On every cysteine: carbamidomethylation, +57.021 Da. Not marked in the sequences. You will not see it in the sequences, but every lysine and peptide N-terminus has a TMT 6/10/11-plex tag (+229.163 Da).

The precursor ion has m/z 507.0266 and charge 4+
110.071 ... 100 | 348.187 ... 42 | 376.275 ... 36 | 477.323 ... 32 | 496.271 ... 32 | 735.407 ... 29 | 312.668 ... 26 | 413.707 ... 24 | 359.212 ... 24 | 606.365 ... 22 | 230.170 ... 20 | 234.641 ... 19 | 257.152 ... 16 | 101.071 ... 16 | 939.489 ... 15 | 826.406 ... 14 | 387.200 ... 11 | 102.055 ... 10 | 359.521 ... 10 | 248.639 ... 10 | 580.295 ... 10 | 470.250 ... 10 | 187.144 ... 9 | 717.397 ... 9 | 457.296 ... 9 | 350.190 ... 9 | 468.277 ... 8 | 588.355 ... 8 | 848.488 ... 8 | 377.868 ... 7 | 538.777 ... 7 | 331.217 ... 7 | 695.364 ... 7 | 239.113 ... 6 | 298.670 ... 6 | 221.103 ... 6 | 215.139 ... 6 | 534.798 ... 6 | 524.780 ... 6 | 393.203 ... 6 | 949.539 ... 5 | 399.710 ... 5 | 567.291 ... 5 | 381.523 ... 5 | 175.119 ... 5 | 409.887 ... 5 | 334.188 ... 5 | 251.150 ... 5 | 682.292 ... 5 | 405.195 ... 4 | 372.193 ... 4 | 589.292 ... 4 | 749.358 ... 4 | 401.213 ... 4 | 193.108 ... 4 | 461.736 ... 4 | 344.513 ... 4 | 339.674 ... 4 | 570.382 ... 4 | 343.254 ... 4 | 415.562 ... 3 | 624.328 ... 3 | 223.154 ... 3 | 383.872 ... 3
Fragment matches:
ion	m/z
imm H	110.071
b4^2	348.187
y1	376.275
y2	477.323
b2	496.271
y4	735.407
b3^2	312.668
b5^2	413.707
b1	359.212
y3	606.365
cleaved tag	230.170
imm Q	101.071
b6	939.489
b5	826.406
imm E	102.055
b7^3	359.521
b2^2	248.639
b8-H2O^2	580.295
b6^2	470.250
int. TL-CO	187.144
y4-H2O	717.397
a2	468.277
y3-H2O	588.355
y5	848.488
b7^2	538.777
a1	331.217
b4	695.364
int. HT	239.113
int. HT-H2O	221.103
int. TL	215.139
y7-H2O^2	534.798
b8^3	393.203
y6	949.539
int. LH	251.150
b5-NH3^2	405.195
b6-NH3^2	461.736
b4-NH3^2	339.674
b3	624.328
int. LH-CO	223.154
Rank 1: EHQAMLHTLEETK
Certainty: 99%
Close rivals: none
Mods: only the fixed ones; Molecular formula: C82[13C]8H147N21[15N]2O27S; Calculated mass: 2024.0767 Da; Mass error: +0.3 ppm; Cleavages seen: 12 of 12; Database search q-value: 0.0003; Observed mass: 2024.077 Da; Order not shown by the fragments: none

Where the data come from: Sample: Gallus gallus. The sample: strain: specific-pathogen-free chicken; material: bursa of Fabricius; fraction: 5. Proteins were digested with trypsin. Peptides were fragmented with HCD and the spectra were recorded on Q Exactive Plus.